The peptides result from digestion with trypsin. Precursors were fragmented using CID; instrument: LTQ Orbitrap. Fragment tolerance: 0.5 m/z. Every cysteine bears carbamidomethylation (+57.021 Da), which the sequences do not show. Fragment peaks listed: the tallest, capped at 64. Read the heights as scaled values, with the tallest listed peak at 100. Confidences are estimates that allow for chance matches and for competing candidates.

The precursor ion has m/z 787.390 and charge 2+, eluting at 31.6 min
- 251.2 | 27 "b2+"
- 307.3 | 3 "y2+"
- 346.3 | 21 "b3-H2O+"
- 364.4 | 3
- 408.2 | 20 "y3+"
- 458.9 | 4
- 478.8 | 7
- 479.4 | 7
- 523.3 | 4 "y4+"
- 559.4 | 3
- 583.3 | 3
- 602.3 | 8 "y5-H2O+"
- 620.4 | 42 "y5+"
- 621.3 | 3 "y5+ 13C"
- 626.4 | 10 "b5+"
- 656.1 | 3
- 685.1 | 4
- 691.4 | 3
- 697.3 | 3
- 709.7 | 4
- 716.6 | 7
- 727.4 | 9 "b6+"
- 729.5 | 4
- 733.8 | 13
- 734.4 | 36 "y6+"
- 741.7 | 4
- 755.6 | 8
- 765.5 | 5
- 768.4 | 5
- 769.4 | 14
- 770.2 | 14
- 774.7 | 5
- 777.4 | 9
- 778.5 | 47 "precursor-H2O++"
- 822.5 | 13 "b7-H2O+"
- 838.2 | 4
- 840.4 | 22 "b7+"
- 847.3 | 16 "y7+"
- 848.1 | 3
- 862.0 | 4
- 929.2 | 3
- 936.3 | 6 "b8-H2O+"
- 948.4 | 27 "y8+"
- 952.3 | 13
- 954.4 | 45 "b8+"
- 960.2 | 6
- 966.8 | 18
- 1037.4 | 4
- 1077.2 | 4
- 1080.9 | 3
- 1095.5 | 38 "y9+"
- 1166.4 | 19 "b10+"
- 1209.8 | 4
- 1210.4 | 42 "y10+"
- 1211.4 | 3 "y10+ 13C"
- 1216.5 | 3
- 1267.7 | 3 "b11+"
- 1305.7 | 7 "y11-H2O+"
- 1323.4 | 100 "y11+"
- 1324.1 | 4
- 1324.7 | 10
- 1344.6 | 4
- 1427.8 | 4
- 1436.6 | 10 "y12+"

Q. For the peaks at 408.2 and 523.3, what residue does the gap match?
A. The step is 115.1; aspartate (D) has residue mass 115.0 and matches it.

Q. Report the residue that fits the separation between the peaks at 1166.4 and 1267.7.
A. The spacing of 101.3 matches threonine (T), whose residue mass is 101.0.

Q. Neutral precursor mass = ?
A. Neutral mass = 2 × (m/z − 1.00728) = 1572.765 Da.

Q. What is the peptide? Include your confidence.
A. HLLDFTINPDTCK (confidence 0.99)

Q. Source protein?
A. NADH-quinone oxidoreductase subunit NuoF (hndC_1, A0A1F2PMM4, Acetobacterium wieringae), residues 540 to 552; it is shared, with other genes numbering 1.

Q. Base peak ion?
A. The signal at m/z 1323.4 is annotated y11+: the last 11 residues (LDFTINPDTCK), charge 1+.